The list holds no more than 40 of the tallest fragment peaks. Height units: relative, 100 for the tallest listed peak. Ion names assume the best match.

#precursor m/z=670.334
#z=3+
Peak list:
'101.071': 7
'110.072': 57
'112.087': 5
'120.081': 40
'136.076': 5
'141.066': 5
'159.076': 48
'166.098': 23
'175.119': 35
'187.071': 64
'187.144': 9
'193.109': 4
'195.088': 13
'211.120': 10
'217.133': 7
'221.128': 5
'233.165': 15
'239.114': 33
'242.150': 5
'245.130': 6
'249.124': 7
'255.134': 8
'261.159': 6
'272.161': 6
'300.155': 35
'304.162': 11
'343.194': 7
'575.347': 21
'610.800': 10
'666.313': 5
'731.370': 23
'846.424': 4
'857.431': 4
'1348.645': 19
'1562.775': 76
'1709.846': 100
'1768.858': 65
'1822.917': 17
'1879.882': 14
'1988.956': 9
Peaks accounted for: 101.071 -> Q immonium, 112.087 -> R-NH3 immonium, 120.081 -> F immonium, 159.076 -> a2, 175.119 -> y1, 187.071 -> b2, 221.128 -> int(FT-CO), 233.165 -> int(LF-CO), 242.150 -> int(LQ), 245.130 -> int(ML), 249.124 -> int(FT), 261.159 -> int(LF), 272.161 -> a3, 300.155 -> b3, 575.347 -> y4, 610.800 -> y10^2+, 666.313 -> y11-NH3^2+, 731.370 -> y12^2+, 846.424 -> y14-H2O^2+, 1348.645 -> y11, 1562.775 -> y13, 1709.846 -> y14, 1822.917 -> y15
First choice: DALFTLQMEQAADMLRR, confident, 99%
Mods: none
Elemental formula: C85H141N25O27S2
Intensity explained: 66%
Backbone bonds with an ion: 8 of 16
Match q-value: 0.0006

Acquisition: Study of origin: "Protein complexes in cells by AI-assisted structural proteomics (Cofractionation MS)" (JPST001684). The sample originates from Bacillus subtilis subsp. subtilis str. 168. Sample details: strain: 168. Digest: trypsin. Instrument used: Q Exactive.